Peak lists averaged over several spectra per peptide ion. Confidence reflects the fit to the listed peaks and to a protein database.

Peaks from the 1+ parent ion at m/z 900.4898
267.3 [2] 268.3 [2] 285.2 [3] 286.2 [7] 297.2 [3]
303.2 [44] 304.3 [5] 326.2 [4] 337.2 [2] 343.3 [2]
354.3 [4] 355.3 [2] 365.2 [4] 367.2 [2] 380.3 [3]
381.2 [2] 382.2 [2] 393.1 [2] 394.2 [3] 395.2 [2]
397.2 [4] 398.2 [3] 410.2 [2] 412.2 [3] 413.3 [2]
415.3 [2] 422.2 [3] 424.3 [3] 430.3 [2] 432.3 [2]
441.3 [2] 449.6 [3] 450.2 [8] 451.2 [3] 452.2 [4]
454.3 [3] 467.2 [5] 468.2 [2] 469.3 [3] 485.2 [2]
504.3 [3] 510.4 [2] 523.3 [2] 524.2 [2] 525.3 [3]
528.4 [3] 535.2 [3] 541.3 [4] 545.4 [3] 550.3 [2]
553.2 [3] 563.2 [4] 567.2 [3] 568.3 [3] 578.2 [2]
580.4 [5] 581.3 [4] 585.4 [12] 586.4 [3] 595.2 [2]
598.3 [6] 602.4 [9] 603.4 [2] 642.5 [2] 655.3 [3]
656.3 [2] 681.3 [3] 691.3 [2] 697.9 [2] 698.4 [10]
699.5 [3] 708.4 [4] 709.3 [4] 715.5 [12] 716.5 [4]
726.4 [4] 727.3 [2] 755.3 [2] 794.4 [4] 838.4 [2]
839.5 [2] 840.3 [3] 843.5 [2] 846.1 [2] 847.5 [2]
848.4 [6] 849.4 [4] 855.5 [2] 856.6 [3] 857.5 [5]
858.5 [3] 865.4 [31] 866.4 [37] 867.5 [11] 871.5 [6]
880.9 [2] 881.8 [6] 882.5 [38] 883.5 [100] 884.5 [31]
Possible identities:
  GQIGLEQR 0.99
Mods: none; Formula: C37H65N13O13; Theoretical neutral mass: 899.4825 Da; Cleavages seen: 3 of 7; Source protein: Cytochrome bo(3) ubiquinol oxidase subunit 2 (cyoA, P0ABJ1); Location: 34-41; Taxon: Escherichia coli; Residues whose order the peaks leave open: G1-Q2, G4-E6, Q7-R8
Peak annotations: 303.2 = y2 | 585.4 = y5-NH3 | 586.4 = y5-NH3 isotope | 602.4 = y5 | 603.4 = y5 isotope | 698.4 = a7 or y6-NH3 | 715.5 = y6 | 716.5 = y6 isotope | 882.5 = parent-H2O | 883.5 = parent-NH3

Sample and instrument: The sample was taken from Escherichia coli. Spectra were acquired by CID fragmentation. MS2 resolution: low (0.5 m/z tolerance).